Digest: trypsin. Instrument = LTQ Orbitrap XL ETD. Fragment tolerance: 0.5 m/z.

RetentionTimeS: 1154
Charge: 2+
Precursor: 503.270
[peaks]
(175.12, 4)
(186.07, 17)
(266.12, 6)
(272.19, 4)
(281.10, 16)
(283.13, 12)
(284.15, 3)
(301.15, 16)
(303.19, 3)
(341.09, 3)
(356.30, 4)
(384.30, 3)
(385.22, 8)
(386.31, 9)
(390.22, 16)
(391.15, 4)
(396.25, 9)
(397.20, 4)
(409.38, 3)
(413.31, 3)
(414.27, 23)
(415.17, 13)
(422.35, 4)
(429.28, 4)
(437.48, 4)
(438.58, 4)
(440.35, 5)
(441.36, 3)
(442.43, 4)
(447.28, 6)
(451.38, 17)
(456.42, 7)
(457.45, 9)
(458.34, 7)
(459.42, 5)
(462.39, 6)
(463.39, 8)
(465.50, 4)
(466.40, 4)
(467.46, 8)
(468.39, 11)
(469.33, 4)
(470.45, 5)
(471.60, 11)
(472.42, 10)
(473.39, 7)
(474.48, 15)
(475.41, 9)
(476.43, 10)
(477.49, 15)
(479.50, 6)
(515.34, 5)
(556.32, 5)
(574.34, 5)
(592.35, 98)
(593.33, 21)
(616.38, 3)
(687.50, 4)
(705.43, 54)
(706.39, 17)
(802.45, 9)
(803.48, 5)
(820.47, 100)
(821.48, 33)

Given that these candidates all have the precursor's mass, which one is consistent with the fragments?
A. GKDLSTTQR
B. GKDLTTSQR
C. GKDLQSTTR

B
Ion matches (b and y): 9 for A, 12 for B and 8 for C.

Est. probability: 0.99
Labelled peaks: y7 at 820.47 | y5 at 592.35 | y6 at 705.43 | y7 iso1 at 821.48 | b4 at 414.27 | y5 iso1 at 593.33 | y6 iso1 at 706.39 | b2 at 186.07 | b3 at 301.15 | y3 at 390.22 | b3-H2O at 283.13 | a4 at 386.31 | b4-H2O at 396.25 | y7-H2O at 802.45 | b5 at 515.34 | y5-H2O at 574.34 | y3 iso1 at 391.15 | y6-H2O at 687.50 | y1 at 175.12 | b6 at 616.38 | y2 at 303.19